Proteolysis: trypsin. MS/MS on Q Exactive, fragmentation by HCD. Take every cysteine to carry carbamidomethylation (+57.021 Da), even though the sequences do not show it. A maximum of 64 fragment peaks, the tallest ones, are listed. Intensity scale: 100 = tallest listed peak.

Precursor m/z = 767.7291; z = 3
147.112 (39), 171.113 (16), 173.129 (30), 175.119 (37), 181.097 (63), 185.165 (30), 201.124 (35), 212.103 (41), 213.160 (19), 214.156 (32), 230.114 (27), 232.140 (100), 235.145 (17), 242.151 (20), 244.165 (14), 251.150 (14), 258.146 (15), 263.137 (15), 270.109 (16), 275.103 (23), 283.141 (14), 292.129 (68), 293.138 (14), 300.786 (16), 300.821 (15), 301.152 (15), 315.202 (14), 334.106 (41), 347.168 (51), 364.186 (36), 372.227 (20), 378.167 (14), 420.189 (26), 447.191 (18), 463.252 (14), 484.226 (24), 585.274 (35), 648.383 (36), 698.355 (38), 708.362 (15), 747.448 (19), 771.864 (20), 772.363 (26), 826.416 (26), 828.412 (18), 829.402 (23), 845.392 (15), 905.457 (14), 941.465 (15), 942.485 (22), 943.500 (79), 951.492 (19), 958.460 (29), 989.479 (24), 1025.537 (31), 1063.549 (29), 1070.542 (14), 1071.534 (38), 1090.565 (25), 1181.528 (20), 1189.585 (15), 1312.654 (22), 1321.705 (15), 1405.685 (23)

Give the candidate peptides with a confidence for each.
YQQLLLHTDSLYQLTHN(deam)GR [near certain]

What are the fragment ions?
175.12 y1+
232.14 y2+
275.10 b2-NH3+
292.13 b2+
293.14 y5++
347.17 y3+
364.19 int SLY
420.19 b3+
484.23 y4+
585.27 y5+
698.36 y6+
771.86 y13++
772.36 y13++ 13C
826.42 y7+
828.41 y14++
989.48 y8+
1189.59 y10+
1405.69 y12+

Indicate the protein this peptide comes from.
Cytochrome P450 4F4 (Cyp4f4, P51869), residues 236 to 254.

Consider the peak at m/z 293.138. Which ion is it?
The annotation at m/z 293.138 is y5++, which stands for the last 5 residues (THNGR), charge 2+.

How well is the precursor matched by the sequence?
Expected m/z 767.7256; deviation +4.6 ppm.